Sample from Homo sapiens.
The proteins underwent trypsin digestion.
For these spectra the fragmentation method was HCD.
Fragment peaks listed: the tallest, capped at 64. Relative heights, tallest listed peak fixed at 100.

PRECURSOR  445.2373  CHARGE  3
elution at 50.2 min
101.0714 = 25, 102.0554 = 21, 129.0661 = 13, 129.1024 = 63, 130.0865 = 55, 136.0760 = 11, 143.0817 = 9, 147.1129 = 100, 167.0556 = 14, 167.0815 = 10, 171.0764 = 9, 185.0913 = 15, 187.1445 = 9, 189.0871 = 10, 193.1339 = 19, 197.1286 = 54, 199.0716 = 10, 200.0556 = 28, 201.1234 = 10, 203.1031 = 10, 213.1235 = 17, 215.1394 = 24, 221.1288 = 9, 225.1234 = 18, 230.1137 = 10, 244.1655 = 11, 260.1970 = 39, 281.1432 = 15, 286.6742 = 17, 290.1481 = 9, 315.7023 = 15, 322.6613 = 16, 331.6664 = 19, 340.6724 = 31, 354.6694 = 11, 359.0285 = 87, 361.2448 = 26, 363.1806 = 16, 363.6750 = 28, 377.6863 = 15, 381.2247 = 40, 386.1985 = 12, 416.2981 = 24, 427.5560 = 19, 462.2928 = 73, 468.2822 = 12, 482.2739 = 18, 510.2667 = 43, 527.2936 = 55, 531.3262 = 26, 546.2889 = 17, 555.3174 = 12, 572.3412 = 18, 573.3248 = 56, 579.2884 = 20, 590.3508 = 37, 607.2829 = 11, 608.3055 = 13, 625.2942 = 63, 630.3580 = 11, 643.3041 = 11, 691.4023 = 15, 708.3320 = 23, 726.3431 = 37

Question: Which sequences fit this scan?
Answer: ELREN(deam)TQTTIK
Match confidence: 0.99

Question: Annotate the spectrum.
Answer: 147.1129 = y1 | 260.1970 = y2 | 361.2448 = y3 | 462.2928 = y4 | 590.3508 = y5 | 691.4023 = y6 | 546.2889 = y9++ | 643.3041 = b5 | 129.1024 = y1-H2O | 130.0865 = y1-NH3 | 572.3412 = y5-H2O | 573.3248 = y5-NH3 | 286.6742 = y5-H2O++ | 225.1234 = b2-H2O | 381.2247 = b3-H2O | 510.2667 = b4-H2O | 625.2942 = b5-H2O | 726.3431 = b6-H2O | 363.6750 = b6-H2O++ | 102.0554 = a1 | 215.1394 = a2 | 185.0913 = int(TT-H2O) | 203.1031 = int(TT) | 230.1137 = int(TQ) | 101.0714 = immonium Q

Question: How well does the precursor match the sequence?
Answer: Theory gives m/z 445.2368; the error is then +1.2 ppm.

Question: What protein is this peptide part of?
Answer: Heterogeneous nuclear ribonucleoprotein K (HNRNPK, P61978), residues 169 to 179.